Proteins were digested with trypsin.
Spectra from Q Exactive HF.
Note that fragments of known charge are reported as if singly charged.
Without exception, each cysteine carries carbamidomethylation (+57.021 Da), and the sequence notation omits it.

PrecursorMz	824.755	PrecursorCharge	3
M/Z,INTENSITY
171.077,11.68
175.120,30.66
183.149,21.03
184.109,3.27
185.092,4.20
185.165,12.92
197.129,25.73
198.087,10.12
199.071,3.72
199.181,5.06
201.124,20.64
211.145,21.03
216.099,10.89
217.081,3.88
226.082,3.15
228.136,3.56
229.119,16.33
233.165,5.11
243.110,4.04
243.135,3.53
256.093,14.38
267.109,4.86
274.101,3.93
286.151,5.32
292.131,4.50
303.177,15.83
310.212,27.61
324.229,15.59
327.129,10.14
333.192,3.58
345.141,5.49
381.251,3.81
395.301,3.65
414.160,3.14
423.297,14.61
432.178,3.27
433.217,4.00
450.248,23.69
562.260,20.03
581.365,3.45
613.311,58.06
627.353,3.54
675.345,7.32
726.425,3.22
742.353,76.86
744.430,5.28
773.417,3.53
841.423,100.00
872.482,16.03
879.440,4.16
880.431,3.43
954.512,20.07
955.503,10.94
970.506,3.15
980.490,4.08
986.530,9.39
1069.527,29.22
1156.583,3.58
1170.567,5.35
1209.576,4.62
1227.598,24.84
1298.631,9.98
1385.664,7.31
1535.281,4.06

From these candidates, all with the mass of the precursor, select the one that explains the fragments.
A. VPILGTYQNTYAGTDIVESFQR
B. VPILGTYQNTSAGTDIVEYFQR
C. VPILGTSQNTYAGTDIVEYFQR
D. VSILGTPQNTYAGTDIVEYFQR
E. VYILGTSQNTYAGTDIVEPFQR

Chosen: B (VPILGTYQNTSAGTDIVEYFQR). Counting the matched b and y ions gives 11 for A, 19 for B, 15 for C, 11 for D and 3 for E.

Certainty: confident, 99%
Interpreted peaks:
841.42: y6
742.35: y5
613.31: y4
175.12: y1
1069.53: y8
310.21: b3
197.13: b2
1227.60: y10
450.25: y3
183.15: internal PI-CO
211.15: internal PI
201.12: internal DI-CO
954.51: y7
229.12: internal DI
872.48: b8
303.18: y2
324.23: internal PIL
423.30: b4
256.09: internal GTD-H2O
216.10: internal NT
198.09: internal NT-H2O
1298.63: y11
986.53: b9
1385.66: y12
345.14: internal AGTD
1170.57: y9
286.15: y2-NH3
744.43: b7
1209.58: y10-H2O
292.13: internal YQ
243.11: internal QN
433.22: y3-NH3
274.10: internal GTD
217.08: internal TD
381.25: internal PILG
199.07: internal TD-H2O
395.30: a4
1156.58: b11-H2O
581.37: b6
726.43: b7-H2O